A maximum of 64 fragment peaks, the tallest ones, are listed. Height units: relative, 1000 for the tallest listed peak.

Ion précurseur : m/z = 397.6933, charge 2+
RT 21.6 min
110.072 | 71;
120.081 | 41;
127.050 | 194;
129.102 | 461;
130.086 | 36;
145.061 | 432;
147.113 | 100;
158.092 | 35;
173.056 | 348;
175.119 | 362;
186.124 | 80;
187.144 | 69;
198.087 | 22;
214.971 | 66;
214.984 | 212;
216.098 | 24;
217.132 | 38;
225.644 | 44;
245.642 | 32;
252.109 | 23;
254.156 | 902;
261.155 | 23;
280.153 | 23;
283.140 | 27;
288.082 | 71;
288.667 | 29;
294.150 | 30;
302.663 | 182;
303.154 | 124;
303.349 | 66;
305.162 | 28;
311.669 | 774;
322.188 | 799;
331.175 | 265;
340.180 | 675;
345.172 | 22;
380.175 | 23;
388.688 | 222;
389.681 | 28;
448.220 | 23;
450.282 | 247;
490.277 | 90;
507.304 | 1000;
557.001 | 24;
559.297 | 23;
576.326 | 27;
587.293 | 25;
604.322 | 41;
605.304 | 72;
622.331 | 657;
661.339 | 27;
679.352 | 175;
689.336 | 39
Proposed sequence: DGN[Deamidated]GKFR (0.99)
Calculated monoisotopic mass: 793.3719 Da; Precursor error: +0.2 ppm; Intensity explained: 76%; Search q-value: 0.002; Measured neutral mass: 793.372 Da
Labelled peaks: 507.304 is y4 | 254.156 is y4++ | 322.188 is y2 | 311.669 is y5++ | 340.180 is y6++ | 622.331 is y5 | 145.061 is a2 | 175.119 is y1 | 173.056 is b2 | 450.282 is y3 | 388.688 is precursor-H2O++ | 679.352 is y6 | 303.154 is y5-NH3++ | 490.277 is y4-NH3 | 186.124 is internal GK | 605.304 is y5-NH3 | 288.082 is b3 | 120.081 is immonium F | 158.092 is y1-NH3 | 245.642 is y4-NH3++ | 305.162 is y2-NH3 | 448.220 is internal N[Deamidated]GKF

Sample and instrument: Conditions of this sample: organism: microbial mat metagenome (Epsilon- and Gammaproteobacteria); material: filamentous microbial biofilm; setting: shallow-water marine gas vent, about 3 m depth; extract: total protein, Laemmli buffer and urea, in-gel trypsin digest; method: label-free nanoLC-MS/MS, C18, Q Exactive HF, data-dependent acquisition. Protease for the digest: trypsin.